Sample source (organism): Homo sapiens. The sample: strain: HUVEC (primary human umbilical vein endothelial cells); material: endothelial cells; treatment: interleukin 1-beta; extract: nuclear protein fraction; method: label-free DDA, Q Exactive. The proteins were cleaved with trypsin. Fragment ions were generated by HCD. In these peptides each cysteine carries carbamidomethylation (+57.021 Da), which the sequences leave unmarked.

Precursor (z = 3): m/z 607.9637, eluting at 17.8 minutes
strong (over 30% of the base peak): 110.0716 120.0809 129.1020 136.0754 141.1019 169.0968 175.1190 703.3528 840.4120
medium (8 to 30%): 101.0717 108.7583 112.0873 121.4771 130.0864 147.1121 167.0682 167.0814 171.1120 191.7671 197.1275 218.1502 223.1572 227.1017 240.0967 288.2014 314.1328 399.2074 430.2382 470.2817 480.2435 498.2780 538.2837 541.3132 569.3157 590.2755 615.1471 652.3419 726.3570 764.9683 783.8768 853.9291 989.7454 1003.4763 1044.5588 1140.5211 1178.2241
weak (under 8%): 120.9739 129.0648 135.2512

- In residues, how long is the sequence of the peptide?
  16 residues.

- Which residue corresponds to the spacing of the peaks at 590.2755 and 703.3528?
  gap=113.0773; residue=leucine or isoleucine (L/I); residue mass=113.0841

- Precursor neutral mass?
  1820.869 Da, which is the difference m/z − 1.00728 multiplied by 3.

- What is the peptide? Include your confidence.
  #1 PASPESLHYHLCSAPR	99%

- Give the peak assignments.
  110.0716 → imm(H)
112.0873 → imm(R-NH3)
136.0754 → imm(Y)
141.1019 → a(2)
169.0968 → b(2)
175.1190 → y(1)
227.1017 → internal-PE
314.1328 → internal-SPE
430.2382 → y(4)
590.2755 → y(5)
703.3528 → y(6)
783.8768 → y(13) 2+
840.4120 → y(7)
1003.4763 → y(8)
1140.5211 → y(9)

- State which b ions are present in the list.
  b2.

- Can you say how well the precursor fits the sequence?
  +3.5 ppm, based on a calculated m/z of 607.9615.